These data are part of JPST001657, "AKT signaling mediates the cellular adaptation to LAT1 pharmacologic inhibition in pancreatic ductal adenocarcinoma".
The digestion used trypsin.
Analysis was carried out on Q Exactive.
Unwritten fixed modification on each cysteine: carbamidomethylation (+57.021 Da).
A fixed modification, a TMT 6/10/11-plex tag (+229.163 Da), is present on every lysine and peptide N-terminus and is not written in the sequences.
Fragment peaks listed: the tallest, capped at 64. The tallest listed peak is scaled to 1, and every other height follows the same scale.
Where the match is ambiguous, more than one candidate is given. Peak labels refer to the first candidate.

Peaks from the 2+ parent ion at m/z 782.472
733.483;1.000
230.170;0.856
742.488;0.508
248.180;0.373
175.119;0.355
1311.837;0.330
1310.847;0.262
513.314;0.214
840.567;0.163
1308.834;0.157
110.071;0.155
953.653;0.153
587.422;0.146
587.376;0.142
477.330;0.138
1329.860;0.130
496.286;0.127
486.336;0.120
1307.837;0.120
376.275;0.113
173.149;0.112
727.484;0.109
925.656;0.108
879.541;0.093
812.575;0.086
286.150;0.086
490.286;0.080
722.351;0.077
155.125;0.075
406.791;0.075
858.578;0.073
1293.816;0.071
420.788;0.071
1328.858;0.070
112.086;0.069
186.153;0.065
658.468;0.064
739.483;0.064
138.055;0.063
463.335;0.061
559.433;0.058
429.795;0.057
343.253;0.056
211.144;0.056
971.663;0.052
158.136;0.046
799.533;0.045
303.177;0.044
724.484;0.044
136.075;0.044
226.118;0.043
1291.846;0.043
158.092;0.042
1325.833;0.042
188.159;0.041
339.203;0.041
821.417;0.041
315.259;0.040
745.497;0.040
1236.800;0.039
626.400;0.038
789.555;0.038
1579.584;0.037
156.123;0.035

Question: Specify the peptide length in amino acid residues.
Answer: 9 residues long.

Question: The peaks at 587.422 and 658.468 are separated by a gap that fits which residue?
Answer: Here the gap is 71.046, a match for alanine (A) with its residue mass of 71.037.

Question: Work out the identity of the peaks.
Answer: 175.119 = y1, 303.177 = y2, 513.314 = y4, 626.400 = y5, 739.483 = y6, 587.422 = b1, 658.468 = b2, 158.092 = y1-NH3, 286.150 = y2-NH3, 496.286 = y4-NH3, 879.541 = y8-H3PO4, 727.484 = b3-H3PO4, 840.567 = b4-H3PO4, 420.788 = b4-H3PO4(2+), 953.653 = b5-H3PO4, 477.330 = b5-H3PO4(2+), 1291.846 = b8-H3PO4, 559.433 = a1, 733.483 = precursor-H3PO4(2+), 339.203 = internal-PLQ, 112.086 = imm R-NH3, 230.170 = intact tag

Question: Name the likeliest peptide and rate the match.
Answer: KAS[Phospho]LLPLQR [secure]

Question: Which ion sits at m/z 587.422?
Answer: Peak m/z 587.422 -> b1: the first residue (K), charge 1+.

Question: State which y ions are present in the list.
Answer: y1, y2, y4, y5 and y6.

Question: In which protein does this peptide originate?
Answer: Ankyrin repeat domain-containing protein 33B (ANKRD33B, A6NCL7), residues 403 to 411.

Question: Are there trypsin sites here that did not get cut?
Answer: Missed after K1; count 1.